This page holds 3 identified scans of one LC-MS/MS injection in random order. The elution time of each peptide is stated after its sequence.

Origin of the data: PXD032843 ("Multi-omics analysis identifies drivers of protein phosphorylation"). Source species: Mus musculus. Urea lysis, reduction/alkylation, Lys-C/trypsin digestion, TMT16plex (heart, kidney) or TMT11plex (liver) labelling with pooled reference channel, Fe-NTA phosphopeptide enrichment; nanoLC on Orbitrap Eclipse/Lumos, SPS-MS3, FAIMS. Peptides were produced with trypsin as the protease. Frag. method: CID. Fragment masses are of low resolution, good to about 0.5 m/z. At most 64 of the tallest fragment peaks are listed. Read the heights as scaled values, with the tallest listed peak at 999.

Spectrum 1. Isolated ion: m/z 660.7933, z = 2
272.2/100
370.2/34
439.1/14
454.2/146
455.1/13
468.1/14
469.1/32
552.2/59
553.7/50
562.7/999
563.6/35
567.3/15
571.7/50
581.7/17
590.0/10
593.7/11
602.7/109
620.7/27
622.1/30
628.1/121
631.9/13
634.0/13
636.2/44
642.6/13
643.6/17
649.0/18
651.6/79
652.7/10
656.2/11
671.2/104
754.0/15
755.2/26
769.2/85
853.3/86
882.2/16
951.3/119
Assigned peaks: y(4)-H3PO4 at 454.2 | b(7)-H3PO4 at 951.3 | b(5)-H3PO4 at 671.2 | y(2) at 272.2 | y(7) at 853.3 | b(5) at 769.2 | p-H2O++ at 651.6 | y(4) at 552.2 | b(4)-H2O at 636.2 | b(2)-H3PO4 at 370.2 | b(3)-H3PO4 at 469.1 | y(7)-H3PO4 at 755.2 | y(4)-H3PO4 isotope at 455.1 | y(6)-H3PO4 at 656.2
Likeliest peptide: (tmt)-AS(ph)VSDLS(ph)PR, almost certain, 99%
RT (min): 33.5

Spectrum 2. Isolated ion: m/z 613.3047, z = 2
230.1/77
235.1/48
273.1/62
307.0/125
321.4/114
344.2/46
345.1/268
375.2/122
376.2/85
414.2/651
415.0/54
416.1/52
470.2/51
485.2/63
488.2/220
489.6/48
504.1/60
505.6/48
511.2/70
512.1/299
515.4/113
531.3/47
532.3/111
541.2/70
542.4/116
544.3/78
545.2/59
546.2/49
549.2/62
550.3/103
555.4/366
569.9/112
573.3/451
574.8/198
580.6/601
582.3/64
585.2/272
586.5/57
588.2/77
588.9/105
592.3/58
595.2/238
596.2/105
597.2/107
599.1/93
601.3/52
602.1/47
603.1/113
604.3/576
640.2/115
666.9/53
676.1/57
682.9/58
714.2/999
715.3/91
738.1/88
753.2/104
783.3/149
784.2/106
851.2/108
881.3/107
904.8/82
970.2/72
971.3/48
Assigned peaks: y(6) at 714.2 | b(2)-H3PO4 at 414.2 | p-H2O++ at 604.3 | b(2) at 512.1 | b(1) at 345.1 | y(4) at 488.2 | y(7)-H3PO4 at 783.3 | y(3) at 375.2 | b(4)-H3PO4 at 640.2 | b(5) at 851.2 | y(7) at 881.3 | b(5)-H3PO4 at 753.2 | y(6) isotope at 715.3 | b(4) at 738.1 | b(3)-H3PO4 at 511.2 | b(2)-H3PO4 isotope at 415.0 | y(4)-H2O at 470.2
Likeliest peptide: (tmt)-DS(ph)PEILSR, almost certain, 98%
RT (min): 38.0

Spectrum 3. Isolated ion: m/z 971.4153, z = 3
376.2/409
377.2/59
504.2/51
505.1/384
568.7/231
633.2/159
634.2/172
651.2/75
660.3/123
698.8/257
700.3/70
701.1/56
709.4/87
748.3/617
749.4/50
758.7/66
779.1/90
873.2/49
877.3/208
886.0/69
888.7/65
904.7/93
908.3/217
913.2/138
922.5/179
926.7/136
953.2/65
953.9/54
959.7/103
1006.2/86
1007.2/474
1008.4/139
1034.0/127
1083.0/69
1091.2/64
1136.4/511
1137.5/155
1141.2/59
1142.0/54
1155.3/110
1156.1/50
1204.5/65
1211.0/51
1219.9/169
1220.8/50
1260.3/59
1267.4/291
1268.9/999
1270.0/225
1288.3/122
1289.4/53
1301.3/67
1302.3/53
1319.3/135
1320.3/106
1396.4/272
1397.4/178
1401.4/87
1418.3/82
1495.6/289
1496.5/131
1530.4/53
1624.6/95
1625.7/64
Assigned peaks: b(19)++ or y(19)++ at 1268.9 | y(4) at 748.3 | b(8) at 1136.4 | b(7) at 1007.2 | y(1) at 376.2 | y(2) at 505.1 | b(9) at 1267.4 | b(11) at 1495.6 | b(10) at 1396.4 | b(10)++ at 698.8 | b(8)++ at 568.7 | b(6) at 908.3 | y(5) at 877.3 | b(10) isotope at 1397.4 | b(9)++ at 634.2 | b(19)-H3PO4++ at 1219.9 | y(3) at 633.2 | b(8) isotope at 1137.5 | b(7) isotope at 1008.4 | b(11) isotope at 1496.5 | b(16)-H3PO4++ at 1034.0 | y(9)-H3PO4++ at 660.3 | y(8) at 1288.3 | b(18)-H3PO4++ at 1155.3 | b(12) at 1624.6 | b(14)-H3PO4++ or y(13)-H3PO4++ at 904.7 | b(5) at 779.1 | y(10)++ at 758.7 | b(18)++ at 1204.5 | y(13)++ at 953.2 | y(12)++ at 888.7 | b(12) isotope at 1625.7 | y(8) isotope at 1289.4 | y(4) isotope at 749.4
Likeliest peptide: (tmt)-FGESEEVEMEVES(ph)DEEDQEK(tmt), almost certain, 99%
RT (min): 88.3